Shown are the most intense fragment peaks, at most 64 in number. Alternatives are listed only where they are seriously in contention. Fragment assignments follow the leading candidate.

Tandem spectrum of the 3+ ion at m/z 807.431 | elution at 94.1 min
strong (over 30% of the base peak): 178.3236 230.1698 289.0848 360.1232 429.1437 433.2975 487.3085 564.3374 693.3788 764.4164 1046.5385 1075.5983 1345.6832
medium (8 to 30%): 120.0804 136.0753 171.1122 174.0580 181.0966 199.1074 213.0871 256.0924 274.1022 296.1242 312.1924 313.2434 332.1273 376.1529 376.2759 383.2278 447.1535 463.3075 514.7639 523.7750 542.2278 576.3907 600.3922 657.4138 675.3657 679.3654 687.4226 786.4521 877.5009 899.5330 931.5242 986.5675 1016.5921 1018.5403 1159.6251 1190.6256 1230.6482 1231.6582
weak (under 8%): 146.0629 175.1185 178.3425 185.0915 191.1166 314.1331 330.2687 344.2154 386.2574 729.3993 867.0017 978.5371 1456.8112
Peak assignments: 376.28 [y1], 433.30 [y2], 564.34 [y3], 693.38 [y4], 764.42 [y5], 877.50 [y6], 1075.60 [y8], 1190.63 [y9], 174.06 [b1], 289.08 [b2], 360.12 [b3], 447.15 [b4], 1046.54 [b7], 523.78 [b7(2+)], 1159.63 [b8], 1230.65 [b9], 1345.68 [b10], 675.37 [y4-18], 679.37 [y11-17(2+)], 429.14 [b4-18], 542.23 [b5-18], 514.76 [b7-18(2+)], 146.06 [a1], 332.13 [a3], 1018.54 [a7], 171.11 [int(PT-28)], 181.10 [int(PT-18)], 185.09 [int(DP-28)], 199.11 [int(PT)], 213.09 [int(DP)], 256.09 [int(DAS-18)], 274.10 [int(DAS)], 296.12 [int(DPT-18)], 312.19 [int(PTL)], 314.13 [int(DPT)], 383.23 [int(PTLA)], 487.31 [int(EK[TMT6plex])], 600.39 [int(LEK[TMT6plex])], 657.41 [int(K[TMT6plex]IAD)], 687.42 [int(SLEK[TMT6plex])], 230.17 [cleaved tag], 1231.66 [b9+i]
Top candidate: [Acetyl]-MDASLEK[TMT6plex]IADPTLAEMGK[TMT6plex]
Estimated probability: 99%
Modifications: acetylation on the N-terminus, a TMT 6/10/11-plex tag on K7 and a TMT 6/10/11-plex tag on K18; Formula: C99[13C]8H180N22[15N]2O34S2; Calculated monoisotopic mass: 2419.2744 Da; Neutral mass: 2419.271 Da

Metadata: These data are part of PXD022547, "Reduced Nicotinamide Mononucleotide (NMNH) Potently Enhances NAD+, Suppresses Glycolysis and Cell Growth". Organism of origin: Homo sapiens. Conditions of this sample: material: cultured cells. Enzyme used for proteolysis: trypsin. The measurements used Orbitrap Fusion Lumos as the mass spectrometer and HCD for fragmentation.